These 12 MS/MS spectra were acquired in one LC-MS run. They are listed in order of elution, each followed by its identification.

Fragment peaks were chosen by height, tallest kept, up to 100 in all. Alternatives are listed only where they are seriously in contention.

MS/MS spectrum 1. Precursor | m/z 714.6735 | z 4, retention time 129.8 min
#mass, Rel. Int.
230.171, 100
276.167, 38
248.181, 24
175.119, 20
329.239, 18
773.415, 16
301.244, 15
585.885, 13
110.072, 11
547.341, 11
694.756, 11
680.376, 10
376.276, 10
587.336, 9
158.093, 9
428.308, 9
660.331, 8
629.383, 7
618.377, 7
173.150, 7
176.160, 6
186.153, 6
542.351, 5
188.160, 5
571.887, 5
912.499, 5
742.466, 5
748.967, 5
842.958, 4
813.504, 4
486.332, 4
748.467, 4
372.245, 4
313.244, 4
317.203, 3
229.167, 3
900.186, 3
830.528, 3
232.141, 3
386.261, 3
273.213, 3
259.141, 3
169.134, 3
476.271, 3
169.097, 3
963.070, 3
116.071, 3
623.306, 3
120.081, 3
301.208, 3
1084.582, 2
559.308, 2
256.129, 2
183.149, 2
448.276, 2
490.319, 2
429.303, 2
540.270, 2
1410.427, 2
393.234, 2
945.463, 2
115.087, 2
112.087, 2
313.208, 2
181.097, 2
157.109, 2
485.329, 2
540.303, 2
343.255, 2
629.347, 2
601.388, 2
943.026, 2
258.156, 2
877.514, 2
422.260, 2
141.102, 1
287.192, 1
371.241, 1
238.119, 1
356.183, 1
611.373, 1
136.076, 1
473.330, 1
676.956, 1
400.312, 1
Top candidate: (tmt)-VVNSLAK(tmt)PIDGK(tmt)GDIPASETR picked at isotope +1
Confidence: secure
Matched peaks: 175.119 = y1 | 276.167 = y2 | 660.331 = y6 | 773.415 = y7 | 945.463 = y9 | 680.376 = y11++ | 842.958 = y14++ | 329.239 = b1 | 428.308 = b2 | 542.351 = b3 | 629.383 = b4 | 742.466 = b5 | 813.504 = b6 | 585.885 = b7++ | 748.467 = b10++ | 694.756 = b14+++ | 157.109 = y1-H2O | 158.093 = y1-NH3 | 258.156 = y2-H2O | 259.141 = y2-NH3 | 611.373 = b4-H2O | 301.244 = a1 | 400.312 = a2 | 601.388 = a4 | 238.119 = PAS-H2O internal | 256.129 = PAS internal | 587.336 = DGK(tmt)G internal | 112.087 = Imm-R-NH3 | 230.171 = intact tag | 748.967 = b10++ M+1

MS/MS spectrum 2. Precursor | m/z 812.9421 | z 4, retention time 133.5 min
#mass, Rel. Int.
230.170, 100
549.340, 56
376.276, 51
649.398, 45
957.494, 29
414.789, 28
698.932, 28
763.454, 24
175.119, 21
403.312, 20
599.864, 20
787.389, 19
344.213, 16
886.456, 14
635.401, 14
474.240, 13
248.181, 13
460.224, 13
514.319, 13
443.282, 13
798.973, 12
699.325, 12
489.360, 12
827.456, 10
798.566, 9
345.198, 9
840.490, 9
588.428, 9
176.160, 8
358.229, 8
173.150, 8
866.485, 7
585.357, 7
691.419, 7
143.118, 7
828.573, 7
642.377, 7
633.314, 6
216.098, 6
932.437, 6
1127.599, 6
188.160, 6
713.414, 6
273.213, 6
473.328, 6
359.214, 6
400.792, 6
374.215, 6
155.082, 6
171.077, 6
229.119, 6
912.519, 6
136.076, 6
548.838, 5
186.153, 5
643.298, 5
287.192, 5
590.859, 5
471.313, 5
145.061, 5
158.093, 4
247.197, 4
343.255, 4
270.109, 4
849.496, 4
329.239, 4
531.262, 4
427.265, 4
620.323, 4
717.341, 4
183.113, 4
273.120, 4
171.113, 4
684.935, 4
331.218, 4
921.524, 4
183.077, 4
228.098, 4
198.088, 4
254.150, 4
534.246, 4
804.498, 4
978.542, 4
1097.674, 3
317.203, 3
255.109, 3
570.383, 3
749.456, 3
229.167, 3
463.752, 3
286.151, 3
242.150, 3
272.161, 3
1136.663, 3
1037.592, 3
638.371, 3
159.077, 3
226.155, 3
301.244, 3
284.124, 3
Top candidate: (tmt)-GALK(tmt)PGDTVVEATSGNTGIAVAM(ox)VC(cam)AQR picked at isotope +1
Confidence: probable
Matched peaks: 175.119 = y1 | 374.215 = y3 | 534.246 = y4 | 633.314 = y5 | 287.192 = b1 | 358.229 = b2 | 471.313 = b3 | 828.573 = b4 | 414.789 = b4++ | 1097.674 = b7 | 549.340 = b7++ | 599.864 = b8++ | 649.398 = b9++ | 698.932 = b10++ | 763.454 = b11++ | 798.973 = b12++ | 849.496 = b13++ | 921.524 = b15++ | 978.542 = b16++ | 158.093 = y1-NH3 | 286.151 = y2-NH3 | 787.389 = y7-CH4SO | 886.456 = y8-CH4SO | 957.494 = y9-CH4SO | 1127.599 = y11-CH4SO | 590.859 = b8-H2O++ | 840.490 = b13-H2O++ | 912.519 = b15-H2O++ | 242.150 = GIA internal | 254.150 = TGI-H2O internal | 255.109 = GNT-H2O internal | 270.109 = PGD internal | 272.161 = TGI internal | 273.120 = GNT internal | 230.170 = intact tag

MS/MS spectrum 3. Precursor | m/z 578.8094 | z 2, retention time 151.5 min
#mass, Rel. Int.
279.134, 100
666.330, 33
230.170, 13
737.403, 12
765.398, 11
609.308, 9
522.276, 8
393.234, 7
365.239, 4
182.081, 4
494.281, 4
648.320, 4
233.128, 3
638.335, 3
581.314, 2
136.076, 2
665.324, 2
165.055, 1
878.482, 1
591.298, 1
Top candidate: (tmt)-YESGVIPY
Confidence: secure
Matched peaks: 182.081 = y1 | 279.134 = y2 | 393.234 = b1 | 522.276 = b2 | 609.308 = b3 | 666.330 = b4 | 765.398 = b5 | 878.482 = b6 | 591.298 = b3-H2O | 648.320 = b4-H2O | 365.239 = a1 | 494.281 = a2 | 581.314 = a3 | 638.335 = a4 | 737.403 = a5 | 136.076 = Imm-Y | 230.170 = intact tag

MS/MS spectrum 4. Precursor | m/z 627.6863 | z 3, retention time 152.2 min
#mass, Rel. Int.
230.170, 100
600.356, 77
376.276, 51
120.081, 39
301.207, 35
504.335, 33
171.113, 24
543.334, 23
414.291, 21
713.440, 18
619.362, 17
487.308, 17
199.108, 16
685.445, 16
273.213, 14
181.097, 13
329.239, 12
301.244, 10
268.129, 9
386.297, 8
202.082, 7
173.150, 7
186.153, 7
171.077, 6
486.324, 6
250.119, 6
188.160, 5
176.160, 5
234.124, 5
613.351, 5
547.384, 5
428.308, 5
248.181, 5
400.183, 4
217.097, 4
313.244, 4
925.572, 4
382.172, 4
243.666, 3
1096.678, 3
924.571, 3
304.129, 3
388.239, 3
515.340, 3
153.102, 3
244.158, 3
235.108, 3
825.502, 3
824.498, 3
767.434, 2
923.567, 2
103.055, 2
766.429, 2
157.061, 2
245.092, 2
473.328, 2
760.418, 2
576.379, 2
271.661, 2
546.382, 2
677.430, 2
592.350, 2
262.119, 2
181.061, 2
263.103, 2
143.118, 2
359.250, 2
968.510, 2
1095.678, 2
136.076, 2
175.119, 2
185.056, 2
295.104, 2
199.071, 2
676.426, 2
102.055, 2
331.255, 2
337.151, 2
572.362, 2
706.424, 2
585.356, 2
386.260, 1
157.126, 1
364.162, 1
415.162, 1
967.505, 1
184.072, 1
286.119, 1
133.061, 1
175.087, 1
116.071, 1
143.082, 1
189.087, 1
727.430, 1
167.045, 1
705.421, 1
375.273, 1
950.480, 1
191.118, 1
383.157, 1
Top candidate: (tmt)-ALEGIPTSNFDQK(tmt) picked at isotope +3
Confidence: secure
Matched peaks: 376.276 = y1 | 504.335 = y2 | 619.362 = y3 | 766.429 = y4 | 967.505 = y6 | 301.207 = b1 | 414.291 = b2 | 543.334 = b3 | 600.356 = b4 | 713.440 = b5 | 359.250 = y1-NH3 | 486.324 = y2-H2O | 487.308 = y2-NH3 | 244.158 = y2-NH3++ | 950.480 = y6-NH3 | 273.213 = a1 | 386.297 = a2 | 515.340 = a3 | 572.362 = a4 | 685.445 = a5 | 143.118 = GI-CO internal | 171.077 = TS-H2O internal | 171.113 = GI internal | 181.097 = PT-H2O internal | 184.072 = SN-H2O internal | 189.087 = TS internal | 199.108 = PT internal | 202.082 = SN internal | 234.124 = NF-CO internal | 235.108 = FD-CO internal | 262.119 = NF internal | 263.103 = FD internal | 400.183 = PTSN internal | 102.055 = Imm-E | 120.081 = Imm-F | 230.170 = intact tag | 767.434 = y4 M+1 | 968.510 = y6 M+1

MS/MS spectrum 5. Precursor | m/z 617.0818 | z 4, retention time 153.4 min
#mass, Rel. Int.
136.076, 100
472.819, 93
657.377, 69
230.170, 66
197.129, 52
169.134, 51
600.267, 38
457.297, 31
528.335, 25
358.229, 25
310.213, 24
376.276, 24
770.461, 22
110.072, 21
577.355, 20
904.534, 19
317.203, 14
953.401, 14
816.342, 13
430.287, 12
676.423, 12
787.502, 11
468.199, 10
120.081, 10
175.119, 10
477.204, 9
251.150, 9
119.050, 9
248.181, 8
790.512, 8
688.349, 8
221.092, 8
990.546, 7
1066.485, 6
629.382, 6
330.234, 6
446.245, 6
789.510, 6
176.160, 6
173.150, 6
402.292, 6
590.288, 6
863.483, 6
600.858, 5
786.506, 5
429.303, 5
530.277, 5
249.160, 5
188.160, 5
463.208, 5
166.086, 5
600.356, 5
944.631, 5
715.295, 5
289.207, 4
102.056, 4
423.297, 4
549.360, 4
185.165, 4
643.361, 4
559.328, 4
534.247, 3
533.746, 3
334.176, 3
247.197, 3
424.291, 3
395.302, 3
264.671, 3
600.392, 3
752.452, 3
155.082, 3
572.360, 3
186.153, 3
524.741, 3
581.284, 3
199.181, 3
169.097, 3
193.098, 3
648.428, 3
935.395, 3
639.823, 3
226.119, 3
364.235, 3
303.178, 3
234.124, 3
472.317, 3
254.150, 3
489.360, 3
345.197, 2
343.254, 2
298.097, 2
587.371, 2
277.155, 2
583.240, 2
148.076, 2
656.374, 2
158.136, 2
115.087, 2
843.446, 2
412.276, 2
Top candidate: (tmt)-QVAELYGVPVILHTDHC(cam)QR picked at isotope +1
Confidence: secure
Matched peaks: 175.119 = y1 | 303.178 = y2 | 463.208 = y3 | 600.267 = y4 | 715.295 = y5 | 816.342 = y6 | 953.401 = y7 | 477.204 = y7++ | 1066.485 = y8 | 533.746 = y8++ | 590.288 = y9++ | 639.823 = y10++ | 688.349 = y11++ | 358.229 = b1 | 457.297 = b2 | 528.335 = b3 | 657.377 = b4 | 770.461 = b5 | 990.546 = b7 | 583.240 = y4-NH3 | 935.395 = y7-H2O | 468.199 = y7-H2O++ | 524.741 = y8-H2O++ | 581.284 = y9-H2O++ | 752.452 = b5-H2O | 330.234 = a1 | 429.303 = a2 | 629.382 = a4 | 169.134 = VP-CO internal | 193.098 = YG-CO internal | 197.129 = VP internal | 221.092 = YG internal | 249.160 = LY-CO internal | 251.150 = LH internal | 254.150 = GVP internal | 277.155 = LY internal | 298.097 = HC(cam) internal | 310.213 = PVI internal | 334.176 = LYG internal | 364.235 = ILH internal | 423.297 = PVIL internal | 102.056 = Imm-E | 110.072 = Imm-H | 136.076 = Imm-Y | 230.170 = intact tag | 534.247 = y8++ M+1

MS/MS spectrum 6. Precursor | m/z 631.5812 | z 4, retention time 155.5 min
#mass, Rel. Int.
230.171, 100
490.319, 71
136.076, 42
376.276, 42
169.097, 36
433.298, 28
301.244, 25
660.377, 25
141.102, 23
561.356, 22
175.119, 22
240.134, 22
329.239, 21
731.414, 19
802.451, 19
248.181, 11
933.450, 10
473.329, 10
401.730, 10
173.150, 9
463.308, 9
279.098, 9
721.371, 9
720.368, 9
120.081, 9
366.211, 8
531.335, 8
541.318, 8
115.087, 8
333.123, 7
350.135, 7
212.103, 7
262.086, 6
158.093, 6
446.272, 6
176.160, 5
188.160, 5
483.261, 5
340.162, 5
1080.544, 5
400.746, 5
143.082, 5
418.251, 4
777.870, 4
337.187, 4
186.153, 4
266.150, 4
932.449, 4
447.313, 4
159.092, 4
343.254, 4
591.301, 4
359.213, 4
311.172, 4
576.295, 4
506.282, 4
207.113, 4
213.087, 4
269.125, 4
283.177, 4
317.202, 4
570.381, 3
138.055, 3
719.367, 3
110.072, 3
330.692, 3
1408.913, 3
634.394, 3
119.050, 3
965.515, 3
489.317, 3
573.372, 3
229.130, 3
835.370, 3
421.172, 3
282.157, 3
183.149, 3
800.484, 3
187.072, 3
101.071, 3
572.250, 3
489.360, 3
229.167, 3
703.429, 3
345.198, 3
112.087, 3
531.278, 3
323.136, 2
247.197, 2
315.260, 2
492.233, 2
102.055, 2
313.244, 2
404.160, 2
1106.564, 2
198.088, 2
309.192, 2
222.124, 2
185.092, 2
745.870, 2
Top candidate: (tmt)-STLEAAYDAAM(ox)NAPAPAAAGGK(tmt) picked at isotope +1
Confidence: secure
Matched peaks: 376.276 = y1 | 433.298 = y2 | 490.319 = y3 | 561.356 = y4 | 703.429 = y6 | 800.484 = y7 | 400.746 = y7++ | 317.202 = b1 | 418.251 = b2 | 531.335 = b3 | 660.377 = b4 | 731.414 = b5 | 802.451 = b6 | 965.515 = b7 | 1080.544 = b8 | 240.134 = APA internal | 266.150 = PAP internal | 311.172 = APAA internal | 333.123 = AM(ox)N internal | 337.187 = APAP internal | 350.135 = AYD internal | 404.160 = AAM(ox)N internal | 421.172 = AAYD internal | 102.055 = Imm-E | 136.076 = Imm-Y | 230.171 = intact tag

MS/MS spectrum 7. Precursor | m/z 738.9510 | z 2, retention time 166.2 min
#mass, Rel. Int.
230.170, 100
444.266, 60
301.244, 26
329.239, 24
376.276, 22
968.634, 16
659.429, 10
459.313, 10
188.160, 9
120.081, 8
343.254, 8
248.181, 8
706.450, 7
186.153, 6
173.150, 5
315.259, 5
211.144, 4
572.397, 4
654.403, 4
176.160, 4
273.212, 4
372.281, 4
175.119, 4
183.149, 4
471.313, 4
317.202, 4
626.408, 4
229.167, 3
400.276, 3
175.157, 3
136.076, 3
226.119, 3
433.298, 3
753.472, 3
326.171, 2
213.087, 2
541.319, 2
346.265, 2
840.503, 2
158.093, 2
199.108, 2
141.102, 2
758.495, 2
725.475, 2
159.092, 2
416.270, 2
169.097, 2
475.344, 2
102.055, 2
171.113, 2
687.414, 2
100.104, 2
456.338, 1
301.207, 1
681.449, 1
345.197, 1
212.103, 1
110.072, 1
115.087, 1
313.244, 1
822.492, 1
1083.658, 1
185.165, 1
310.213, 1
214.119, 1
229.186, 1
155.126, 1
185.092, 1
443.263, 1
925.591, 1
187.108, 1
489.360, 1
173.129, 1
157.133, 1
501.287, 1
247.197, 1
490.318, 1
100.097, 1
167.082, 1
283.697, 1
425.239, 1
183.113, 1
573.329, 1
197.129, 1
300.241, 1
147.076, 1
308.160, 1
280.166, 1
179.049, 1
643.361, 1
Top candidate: (tmt)-VDPLVSLM(ox)K(tmt) picked at isotope +1
Confidence: secure
Matched peaks: 376.276 = y1 | 822.492 = y5 | 329.239 = b1 | 444.266 = b2 | 541.319 = b3 | 654.403 = b4 | 753.472 = b5 | 840.503 = b6 | 459.313 = y2-CH4SO | 572.397 = y3-CH4SO | 659.429 = y4-CH4SO | 758.495 = y5-CH4SO | 968.634 = y7-CH4SO | 1083.658 = y8-CH4SO | 301.244 = a1 | 416.270 = a2 | 626.408 = a4 | 725.475 = a5 | 706.450 = precursor-CH4SO++ | 310.213 = PLV internal | 326.171 = DPL internal | 425.239 = DPLV internal | 230.170 = intact tag

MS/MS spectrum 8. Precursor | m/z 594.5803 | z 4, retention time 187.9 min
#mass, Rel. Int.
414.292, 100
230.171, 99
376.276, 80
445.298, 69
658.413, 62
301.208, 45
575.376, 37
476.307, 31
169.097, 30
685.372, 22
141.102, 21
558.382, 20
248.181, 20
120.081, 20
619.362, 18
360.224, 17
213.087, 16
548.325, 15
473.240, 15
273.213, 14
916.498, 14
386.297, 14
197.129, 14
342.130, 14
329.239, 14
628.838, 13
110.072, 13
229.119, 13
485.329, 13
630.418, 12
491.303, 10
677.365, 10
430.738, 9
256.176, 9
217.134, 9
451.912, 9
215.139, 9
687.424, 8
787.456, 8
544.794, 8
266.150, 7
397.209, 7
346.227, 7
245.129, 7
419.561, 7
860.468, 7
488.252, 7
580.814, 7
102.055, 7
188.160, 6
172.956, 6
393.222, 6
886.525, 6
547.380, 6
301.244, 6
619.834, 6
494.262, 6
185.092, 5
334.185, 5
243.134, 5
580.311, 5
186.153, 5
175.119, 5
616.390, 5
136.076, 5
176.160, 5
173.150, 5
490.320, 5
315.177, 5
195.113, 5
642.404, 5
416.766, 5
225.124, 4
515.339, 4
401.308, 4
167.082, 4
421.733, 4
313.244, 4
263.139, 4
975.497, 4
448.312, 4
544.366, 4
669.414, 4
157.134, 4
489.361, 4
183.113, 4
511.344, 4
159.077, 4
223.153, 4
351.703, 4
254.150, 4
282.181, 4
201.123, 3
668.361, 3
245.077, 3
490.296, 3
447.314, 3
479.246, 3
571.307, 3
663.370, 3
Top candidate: (tmt)-AIPFLDAPPALDGTM(ox)AGDK(tmt) picked at isotope +1
Confidence: probable
Matched peaks: 376.276 = y1 | 491.303 = y2 | 548.325 = y3 | 619.362 = y4 | 301.208 = b1 | 414.292 = b2 | 511.344 = b3 | 658.413 = b4 | 886.525 = b6 | 266.150 = y3-NH3++ | 860.468 = y7-CH4SO | 975.497 = y8-CH4SO | 273.213 = a1 | 386.297 = a2 | 630.418 = a4 | 282.181 = PAL internal | 397.209 = LDAP internal | 473.240 = PFLD internal | 494.262 = PPALD internal | 120.081 = Imm-F | 230.171 = intact tag

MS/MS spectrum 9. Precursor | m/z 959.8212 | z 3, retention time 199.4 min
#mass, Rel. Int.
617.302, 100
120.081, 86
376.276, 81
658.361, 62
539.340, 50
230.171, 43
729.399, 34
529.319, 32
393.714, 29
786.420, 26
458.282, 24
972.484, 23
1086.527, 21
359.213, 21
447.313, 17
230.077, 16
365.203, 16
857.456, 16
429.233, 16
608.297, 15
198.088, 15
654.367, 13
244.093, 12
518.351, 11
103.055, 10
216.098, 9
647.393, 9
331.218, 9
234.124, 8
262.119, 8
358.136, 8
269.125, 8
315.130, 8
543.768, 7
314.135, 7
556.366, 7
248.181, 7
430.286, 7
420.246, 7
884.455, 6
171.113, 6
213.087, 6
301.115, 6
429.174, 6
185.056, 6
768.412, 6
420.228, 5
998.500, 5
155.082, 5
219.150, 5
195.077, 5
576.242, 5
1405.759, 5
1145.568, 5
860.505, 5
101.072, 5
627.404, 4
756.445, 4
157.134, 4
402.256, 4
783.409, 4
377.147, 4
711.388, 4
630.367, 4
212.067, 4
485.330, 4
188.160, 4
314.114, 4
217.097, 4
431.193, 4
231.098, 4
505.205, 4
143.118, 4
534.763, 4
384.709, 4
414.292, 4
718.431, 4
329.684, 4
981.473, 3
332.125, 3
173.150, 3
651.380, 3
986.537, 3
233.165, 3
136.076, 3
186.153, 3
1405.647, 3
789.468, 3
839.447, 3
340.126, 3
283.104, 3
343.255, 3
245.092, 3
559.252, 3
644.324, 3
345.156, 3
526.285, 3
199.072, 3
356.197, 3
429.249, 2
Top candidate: (tmt)-EVAEAGADNFVAGSAIFNTEDYK(tmt) picked at isotope +1
Confidence: secure
Matched peaks: 376.276 = y1 | 539.340 = y2 | 654.367 = y3 | 783.409 = y4 | 884.455 = y5 | 998.500 = y6 | 1145.568 = y7 | 359.213 = b1 | 458.282 = b2 | 529.319 = b3 | 658.361 = b4 | 729.399 = b5 | 786.420 = b6 | 857.456 = b7 | 972.484 = b8 | 1086.527 = b9 | 981.473 = y6-NH3 | 711.388 = b5-H2O | 768.412 = b6-H2O | 839.447 = b7-H2O | 331.218 = a1 | 430.286 = a2 | 630.367 = a4 | 143.118 = VA-CO internal | 171.113 = VA internal | 198.088 = NT-H2O internal | 213.087 = TE-H2O internal | 216.098 = NT internal | 230.077 = DN internal | 231.098 = TE internal | 234.124 = NF-CO internal | 244.093 = GAD internal | 262.119 = NF internal | 301.115 = ADN internal | 315.130 = AGAD internal | 358.136 = GADN internal | 377.147 = DNF internal | 120.081 = Imm-F | 136.076 = Imm-Y | 230.171 = intact tag

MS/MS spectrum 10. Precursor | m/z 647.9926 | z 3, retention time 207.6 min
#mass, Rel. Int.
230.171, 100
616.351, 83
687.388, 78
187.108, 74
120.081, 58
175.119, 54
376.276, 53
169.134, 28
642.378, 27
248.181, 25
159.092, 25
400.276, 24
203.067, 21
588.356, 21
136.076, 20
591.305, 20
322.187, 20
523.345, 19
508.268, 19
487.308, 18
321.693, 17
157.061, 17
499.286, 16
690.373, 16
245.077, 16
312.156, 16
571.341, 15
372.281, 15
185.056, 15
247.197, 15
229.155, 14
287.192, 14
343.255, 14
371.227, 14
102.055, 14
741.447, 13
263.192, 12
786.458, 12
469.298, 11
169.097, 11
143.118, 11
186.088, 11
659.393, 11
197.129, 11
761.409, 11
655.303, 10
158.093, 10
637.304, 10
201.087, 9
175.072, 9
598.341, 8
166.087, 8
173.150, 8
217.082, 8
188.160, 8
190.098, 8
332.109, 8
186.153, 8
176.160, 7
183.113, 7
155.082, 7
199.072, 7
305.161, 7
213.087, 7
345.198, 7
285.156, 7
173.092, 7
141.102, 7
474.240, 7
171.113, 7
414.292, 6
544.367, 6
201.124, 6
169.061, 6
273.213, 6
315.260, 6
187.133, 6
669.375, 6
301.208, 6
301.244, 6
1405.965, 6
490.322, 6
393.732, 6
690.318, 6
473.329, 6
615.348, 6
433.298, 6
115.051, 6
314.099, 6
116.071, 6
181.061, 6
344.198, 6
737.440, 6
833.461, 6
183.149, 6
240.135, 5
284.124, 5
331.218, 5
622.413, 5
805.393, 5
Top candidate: (tmt)-GISEAVSDEAVM(ox)WFR
Confidence: secure
Matched peaks: 175.119 = y1 | 322.187 = y2 | 508.268 = y3 | 655.303 = y4 | 287.192 = b1 | 400.276 = b2 | 487.308 = b3 | 616.351 = b4 | 687.388 = b5 | 786.458 = b6 | 158.093 = y1-NH3 | 305.161 = y2-NH3 | 591.305 = y4-CH4SO | 690.373 = y5-CH4SO | 761.409 = y6-CH4SO | 469.298 = b3-H2O | 598.341 = b4-H2O | 669.375 = b5-H2O | 372.281 = a2 | 588.356 = a4 | 659.393 = a5 | 314.099 = SDE-H2O internal | 332.109 = SDE internal | 102.055 = Imm-E | 120.081 = Imm-F | 159.092 = Imm-W | 230.171 = intact tag

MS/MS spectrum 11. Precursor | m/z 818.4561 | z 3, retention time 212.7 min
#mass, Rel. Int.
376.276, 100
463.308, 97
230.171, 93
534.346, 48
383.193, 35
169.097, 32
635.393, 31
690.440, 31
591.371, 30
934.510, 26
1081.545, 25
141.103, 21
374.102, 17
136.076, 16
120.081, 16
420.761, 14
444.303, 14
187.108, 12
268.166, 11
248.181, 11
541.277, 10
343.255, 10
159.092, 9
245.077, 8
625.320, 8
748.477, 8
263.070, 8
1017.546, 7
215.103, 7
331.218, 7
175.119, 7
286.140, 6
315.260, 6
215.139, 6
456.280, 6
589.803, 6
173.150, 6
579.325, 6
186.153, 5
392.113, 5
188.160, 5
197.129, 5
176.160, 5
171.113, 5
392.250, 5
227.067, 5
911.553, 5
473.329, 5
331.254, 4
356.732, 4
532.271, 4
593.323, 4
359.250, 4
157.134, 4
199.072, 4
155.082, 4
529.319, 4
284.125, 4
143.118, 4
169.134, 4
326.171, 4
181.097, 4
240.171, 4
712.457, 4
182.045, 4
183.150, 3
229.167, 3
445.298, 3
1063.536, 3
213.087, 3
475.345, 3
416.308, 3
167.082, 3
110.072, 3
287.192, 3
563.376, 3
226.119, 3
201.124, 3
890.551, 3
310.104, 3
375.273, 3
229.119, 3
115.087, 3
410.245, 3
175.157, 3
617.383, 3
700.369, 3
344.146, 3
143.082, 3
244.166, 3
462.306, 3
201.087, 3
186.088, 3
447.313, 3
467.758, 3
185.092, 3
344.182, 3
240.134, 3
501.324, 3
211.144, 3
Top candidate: (tmt)-TIFVEDM(ox)PAVDVAALTASK(tmt) picked at isotope +1
Confidence: secure
Matched peaks: 376.276 = y1 | 463.308 = y2 | 534.346 = y3 | 635.393 = y4 | 748.477 = y5 | 890.551 = y7 | 331.218 = b1 | 444.303 = b2 | 591.371 = b3 | 690.440 = b4 | 934.510 = b6 | 1081.545 = b7 | 359.250 = y1-NH3 | 445.298 = y2-H2O | 617.383 = y4-H2O | 1017.546 = b7-CH4SO | 1063.536 = b7-H2O | 416.308 = a2 | 563.376 = a3 | 115.087 = AA-CO internal | 141.103 = PA-CO internal | 143.082 = AA internal | 143.118 = AV-CO internal | 169.097 = PA internal | 171.113 = AV internal | 187.108 = VD-CO internal | 197.129 = LT-H2O internal | 201.124 = VE-CO internal | 215.103 = VD internal | 215.139 = LT internal | 227.067 = ED-H2O internal | 229.119 = VE internal | 245.077 = ED internal | 263.070 = DM(ox) internal | 268.166 = PAV internal | 286.140 = AVD internal | 344.146 = VED internal | 374.102 = EDM(ox)-H2O internal | 383.193 = PAVD internal | 392.113 = EDM(ox) internal | 120.081 = Imm-F | 230.171 = intact tag

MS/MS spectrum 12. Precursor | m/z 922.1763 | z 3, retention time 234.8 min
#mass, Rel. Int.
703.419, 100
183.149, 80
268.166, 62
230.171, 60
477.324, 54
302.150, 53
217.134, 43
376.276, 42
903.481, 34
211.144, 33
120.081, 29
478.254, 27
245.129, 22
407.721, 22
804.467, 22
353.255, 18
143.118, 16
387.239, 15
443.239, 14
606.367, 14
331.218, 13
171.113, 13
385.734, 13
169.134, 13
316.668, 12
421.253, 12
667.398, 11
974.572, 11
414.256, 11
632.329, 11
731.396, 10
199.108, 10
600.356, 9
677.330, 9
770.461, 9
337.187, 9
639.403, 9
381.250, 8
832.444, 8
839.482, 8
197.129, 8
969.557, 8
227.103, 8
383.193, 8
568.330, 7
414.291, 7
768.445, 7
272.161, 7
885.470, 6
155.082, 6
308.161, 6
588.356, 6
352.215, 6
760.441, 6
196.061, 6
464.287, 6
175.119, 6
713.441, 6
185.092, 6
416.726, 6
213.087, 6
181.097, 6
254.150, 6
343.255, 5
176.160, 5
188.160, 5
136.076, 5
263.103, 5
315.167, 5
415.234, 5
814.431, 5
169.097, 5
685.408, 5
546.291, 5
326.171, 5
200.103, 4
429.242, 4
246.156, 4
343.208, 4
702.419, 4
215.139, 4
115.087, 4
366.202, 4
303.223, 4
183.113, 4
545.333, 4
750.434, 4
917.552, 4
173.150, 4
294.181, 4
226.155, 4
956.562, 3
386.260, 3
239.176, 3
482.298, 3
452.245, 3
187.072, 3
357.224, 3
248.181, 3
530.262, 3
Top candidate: (tmt)-TM(ox)PGVTAPFGLFDPLGLTPETK(tmt) picked at isotope +1
Confidence: secure
Matched peaks: 376.276 = y1 | 477.324 = y2 | 606.367 = y3 | 703.419 = y4 | 352.215 = y4++ | 804.467 = y5 | 917.552 = y6 | 974.572 = y7 | 331.218 = b1 | 478.254 = b2 | 632.329 = b4 | 731.396 = b5 | 832.444 = b6 | 903.481 = b7 | 588.356 = y3-H2O | 685.408 = y4-H2O | 343.208 = y4-H2O++ | 956.562 = y7-H2O | 414.256 = b2-CH4SO | 568.330 = b4-CH4SO | 667.398 = b5-CH4SO | 768.445 = b6-CH4SO | 814.431 = b6-H2O | 839.482 = b7-CH4SO | 885.470 = b7-H2O | 303.223 = a1 | 254.150 = PGV internal | 268.166 = PLG internal | 272.161 = VTA internal | 302.150 = PFG internal | 326.171 = DPL internal | 381.250 = PLGL internal | 383.193 = DPLG internal | 415.234 = PFGL internal | 482.298 = PLGLT internal | 677.330 = PFGLFD internal | 120.081 = Imm-F | 230.171 = intact tag

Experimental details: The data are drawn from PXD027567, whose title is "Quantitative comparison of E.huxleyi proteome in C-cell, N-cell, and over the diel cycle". The sample analysed here came from Emiliania huxleyi. The digest was prepared with trypsin. Spectra were acquired by HCD fragmentation; the instrument was Q Exactive HF.